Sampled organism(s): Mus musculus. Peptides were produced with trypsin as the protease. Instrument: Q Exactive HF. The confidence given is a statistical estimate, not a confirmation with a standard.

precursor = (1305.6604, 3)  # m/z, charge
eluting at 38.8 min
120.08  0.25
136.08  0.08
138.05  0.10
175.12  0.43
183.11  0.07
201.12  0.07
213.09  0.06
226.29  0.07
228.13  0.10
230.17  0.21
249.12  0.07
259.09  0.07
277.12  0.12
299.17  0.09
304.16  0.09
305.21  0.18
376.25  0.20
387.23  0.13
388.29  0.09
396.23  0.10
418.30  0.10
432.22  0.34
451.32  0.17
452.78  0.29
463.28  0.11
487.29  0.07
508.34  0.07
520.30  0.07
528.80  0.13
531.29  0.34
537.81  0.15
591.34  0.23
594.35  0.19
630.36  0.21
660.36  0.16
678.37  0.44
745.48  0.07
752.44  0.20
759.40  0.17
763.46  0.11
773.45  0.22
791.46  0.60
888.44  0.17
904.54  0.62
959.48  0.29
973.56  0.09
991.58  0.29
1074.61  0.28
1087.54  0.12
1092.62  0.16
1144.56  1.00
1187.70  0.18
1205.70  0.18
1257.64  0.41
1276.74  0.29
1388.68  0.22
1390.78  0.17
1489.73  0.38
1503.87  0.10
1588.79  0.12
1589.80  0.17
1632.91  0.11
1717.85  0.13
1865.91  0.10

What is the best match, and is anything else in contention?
{"[+304.2071]-ASGASILSTLANLEGEETFEATM[+15.9949]LGQAEEVIQER": "strong"}

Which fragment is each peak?
120.08 (immonium F), 175.12 (y1), 183.11 (SI-H2O internal), 201.12 (SI internal), 228.13 (NL internal), 249.12 (TF internal), 259.09 (EE internal), 277.12 (FE internal), 299.17 (LAN internal), 304.16 (y2), 305.21 (intact tag), 376.25 (b1), 432.22 (y3), 463.28 (b2), 520.30 (b3), 591.34 (b4), 660.36 (b5-H2O), 678.37 (b5), 763.46 (a6), 773.45 (b6-H2O), 791.46 (b6), 904.54 (b7), 973.56 (b8-H2O), 991.58 (b8), 1074.61 (b9-H2O), 1092.62 (b9), 1187.70 (b10-H2O), 1205.70 (b10), 1276.74 (b11), 1390.78 (b12), 1503.87 (b13), 1632.91 (b14), 1717.85 (y32-H2O²⁺)

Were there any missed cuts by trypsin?
It has none.

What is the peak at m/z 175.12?
Ion: y1. m/z: 175.12. Corresponds to the last residue (R), charge 1+.

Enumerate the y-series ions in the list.
y1, y2 and y3.

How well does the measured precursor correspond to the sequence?
The expected m/z is 1305.6549, making the error +4.2 ppm.